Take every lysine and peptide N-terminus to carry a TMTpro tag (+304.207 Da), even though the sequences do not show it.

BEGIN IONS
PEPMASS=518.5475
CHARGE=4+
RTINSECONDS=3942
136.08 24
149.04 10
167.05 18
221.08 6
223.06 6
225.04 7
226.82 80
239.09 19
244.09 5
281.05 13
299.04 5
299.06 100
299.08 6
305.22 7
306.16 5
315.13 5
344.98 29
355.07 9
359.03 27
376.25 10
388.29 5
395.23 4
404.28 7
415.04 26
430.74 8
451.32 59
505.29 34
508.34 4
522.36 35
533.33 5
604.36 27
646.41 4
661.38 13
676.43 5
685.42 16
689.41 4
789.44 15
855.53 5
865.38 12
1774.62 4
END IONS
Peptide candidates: {"AEVGQAQDLGIYAK": "99%"}
Modifications: only the fixed ones; Monoisotopic mass: 2070.1607 Da; Error: +0.1 ppm; Share of listed intensity explained: 36%; Cleavages seen: 9 of 13; Species: Bdellovibrio bacteriovorus; Residues the ladder does not order: A6-L9, G10-I11
Fragment annotation:
136.08: imm. Y
305.22: intact tag
315.13: internal AQD
376.25: b1
451.32: y1
505.29: b2
522.36: y2
604.36: b3
661.38: b4
685.42: y3
789.44: b5
855.53: y5

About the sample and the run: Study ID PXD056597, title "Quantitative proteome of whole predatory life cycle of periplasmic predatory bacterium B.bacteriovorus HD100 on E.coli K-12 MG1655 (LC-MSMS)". organism=Bdellovibrio bacteriovorus HD100. Sample conditions: strain: HD100 and K-12 MG1655; material: cell pellet; genotype: wild type; medium: Ca/HEPES buffer. Digestion of the proteins employed trypsin. Spectrometer: Orbitrap Fusion Lumos.